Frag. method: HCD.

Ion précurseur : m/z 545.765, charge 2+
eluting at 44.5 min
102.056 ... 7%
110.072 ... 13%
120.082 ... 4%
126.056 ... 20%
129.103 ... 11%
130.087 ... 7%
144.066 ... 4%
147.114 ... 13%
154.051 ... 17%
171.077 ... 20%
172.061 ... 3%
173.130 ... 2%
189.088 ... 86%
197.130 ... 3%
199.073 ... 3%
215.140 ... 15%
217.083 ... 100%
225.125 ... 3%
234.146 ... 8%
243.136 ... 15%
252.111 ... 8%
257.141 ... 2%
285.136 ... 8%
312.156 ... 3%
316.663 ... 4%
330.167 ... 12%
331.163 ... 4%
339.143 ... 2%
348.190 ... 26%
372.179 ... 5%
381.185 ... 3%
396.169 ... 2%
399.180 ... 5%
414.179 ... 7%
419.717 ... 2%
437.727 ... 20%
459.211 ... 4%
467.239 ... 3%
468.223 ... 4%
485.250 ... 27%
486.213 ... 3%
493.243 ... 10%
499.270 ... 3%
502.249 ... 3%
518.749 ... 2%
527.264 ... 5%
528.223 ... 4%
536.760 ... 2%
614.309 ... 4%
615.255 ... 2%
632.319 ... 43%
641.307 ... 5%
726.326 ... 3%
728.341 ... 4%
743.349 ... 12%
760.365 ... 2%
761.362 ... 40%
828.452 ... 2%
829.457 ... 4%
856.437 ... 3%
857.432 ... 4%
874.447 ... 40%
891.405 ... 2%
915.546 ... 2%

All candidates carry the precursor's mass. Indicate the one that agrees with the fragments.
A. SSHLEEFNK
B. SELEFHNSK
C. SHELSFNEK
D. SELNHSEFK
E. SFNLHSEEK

B: SELEFHNSK.

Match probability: 99%
Fragment assignments: 147.11 = y1 | 234.15 = y2 | 348.19 = y3 | 485.25 = y4 | 632.32 = y5 | 316.66 = y5^2 | 761.36 = y6 | 381.19 = y6^2 | 874.45 = y7 | 437.73 = y7^2 | 502.25 = y8^2 | 217.08 = b2 | 330.17 = b3 | 459.21 = b4 | 129.10 = y1-H2O | 130.09 = y1-NH3 | 331.16 = y3-NH3 | 467.24 = y4-H2O | 468.22 = y4-NH3 | 614.31 = y5-H2O | 856.44 = y7-H2O | 493.24 = y8-H2O^2 | 199.07 = b2-H2O | 312.16 = b3-H2O | 189.09 = a2 | 536.76 = p-H2O^2 | 215.14 = EL-CO internal | 225.13 = EL-H2O internal | 243.14 = EL internal | 252.11 = HN internal | 257.14 = FH-CO internal | 285.14 = FH internal | 339.14 = HNS internal | 372.18 = ELE internal | 396.17 = EFH-H2O internal | 399.18 = FHN internal | 414.18 = EFH internal | 486.21 = FHNS internal | 527.26 = LEFH internal | 528.22 = EFHN internal | 102.06 = imm E | 110.07 = imm H | 120.08 = imm F | 857.43 = y7-H2O M+1